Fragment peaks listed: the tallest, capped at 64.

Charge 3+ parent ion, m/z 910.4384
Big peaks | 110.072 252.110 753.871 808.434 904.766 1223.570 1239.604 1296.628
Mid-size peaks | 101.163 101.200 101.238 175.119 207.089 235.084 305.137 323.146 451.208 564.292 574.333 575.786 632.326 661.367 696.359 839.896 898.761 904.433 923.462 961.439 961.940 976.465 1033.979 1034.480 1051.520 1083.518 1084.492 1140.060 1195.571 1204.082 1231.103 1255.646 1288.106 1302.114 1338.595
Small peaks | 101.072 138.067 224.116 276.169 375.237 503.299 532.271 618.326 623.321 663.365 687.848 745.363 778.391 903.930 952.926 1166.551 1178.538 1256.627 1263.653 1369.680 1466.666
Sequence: HNAQIVDKES(fo)IQDGDQDFSAQVTR 85% / other 15%
Molecular formula: C113H177N35O44
Error: +9.0 ppm
Intensity explained: 89%
Bond coverage: 21 of 23
From protein: Branched-chain amino acid transport system substrate-binding protein (SAMN02745219_00112, A0A1M6ADM6)
Neutral mass: 2728.293 Da
Order not shown by the fragments: K8-S10
Interpreted peaks: immonium Q 101.072 | immonium H 110.072 | y_1 175.119 | a_2 224.116 | b_2-NH3 235.084 | b_2 252.110 | y_2 276.169 | b_3-H2O 305.137 | b_3 323.146 | y_3 375.237 | b_4 451.208 | y_4 503.299 | b_5 564.292 | y_5 574.333 | b_10 2+ 575.786 | b_11-H2O 2+ 623.321 | b_11 2+ 632.326 | y_6 661.367 | b_6 663.365 | b_12-NH3 2+ 687.848 | b_12 2+ 696.359 | b_13-NH3 2+ 745.363 | b_13 2+ 753.871 | b_7 778.391 | y_7 808.434 | b_15 2+ 839.896 | b_16 2+ 903.930 | parent-H2O 3+ 904.433 | parent-NH3 3+ 904.766 | y_8 923.462 | b_17-NH3 2+ 952.926 | b_17 2+ 961.439 | b_17 2+ M+1 961.940 | y_17 2+ 976.465 | y_18 2+ 1033.979 | y_9-NH3 1034.480 | y_9 1051.520 | y_19 2+ 1083.518 | y_20 2+ 1140.060 | y_10 1166.551 | y_21-NH3 2+ 1195.571 | y_21 2+ 1204.082 | y_11 1223.570 | y_22-NH3 2+ 1231.103 | y_22 2+ 1239.604 | b_11 1263.653 | y_23-NH3 2+ 1288.106 | y_23 2+ 1296.628 | y_12 1338.595 | y_13 1466.666

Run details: The origin of the sample is Desulfofundulus sp. TPOSR. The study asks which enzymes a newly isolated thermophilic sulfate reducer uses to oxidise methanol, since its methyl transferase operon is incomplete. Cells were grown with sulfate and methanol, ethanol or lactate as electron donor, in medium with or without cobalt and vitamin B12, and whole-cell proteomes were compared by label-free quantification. Conditions of this sample: strain: TPOSR (DSM 110707); genome: GCF_011393055.1; material: cells; treatment: lactate (20 mM) as electron donor; time: mid-exponential phase. The peptides come from proteins digested with trypsin. Spectra were acquired by HCD fragmentation; the instrument was Orbitrap Exploris 480.